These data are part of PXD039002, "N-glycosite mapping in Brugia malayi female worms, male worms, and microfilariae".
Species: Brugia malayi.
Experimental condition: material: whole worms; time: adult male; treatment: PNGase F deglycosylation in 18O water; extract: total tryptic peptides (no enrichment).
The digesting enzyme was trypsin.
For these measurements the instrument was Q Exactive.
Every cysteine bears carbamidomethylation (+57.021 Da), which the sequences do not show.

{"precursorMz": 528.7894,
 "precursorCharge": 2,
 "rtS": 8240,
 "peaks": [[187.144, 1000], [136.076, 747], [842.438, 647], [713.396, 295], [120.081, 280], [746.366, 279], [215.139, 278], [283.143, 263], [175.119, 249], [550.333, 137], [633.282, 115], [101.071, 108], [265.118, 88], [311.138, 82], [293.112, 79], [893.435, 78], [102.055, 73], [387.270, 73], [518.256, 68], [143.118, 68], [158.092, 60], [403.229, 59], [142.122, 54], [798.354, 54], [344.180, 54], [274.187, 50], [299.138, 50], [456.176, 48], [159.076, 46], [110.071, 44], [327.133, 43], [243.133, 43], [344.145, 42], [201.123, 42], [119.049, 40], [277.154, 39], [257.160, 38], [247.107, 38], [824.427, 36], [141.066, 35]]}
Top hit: TLEYYLVR (confidence 0.99)
Mods: none | Mass error: -0.9 ppm | Bond coverage: 6 of 7 | Source protein: BMA-TLN-1, isoform a (bma-tln-1, A0A0J9Y905) | Position in protein: 73-80 | Residues whose order the peaks leave open: T1-L2
Fragment assignments: 102.055 [imm E]; 136.076 [imm Y]; 158.092 [y1-17]; 175.119 [y1]; 187.144 [a2]; 215.139 [b2]; 243.133 [int LE]; 257.160 [y2-17]; 265.118 [int EY-28]; 274.187 [y2]; 277.154 [int YL]; 293.112 [int EY]; 299.138 [int YY-28]; 327.133 [int YY]; 344.180 [b3]; 387.270 [y3]; 456.176 [int EYY]; 550.333 [y4]; 713.396 [y5]; 824.427 [y6-18]; 842.438 [y6]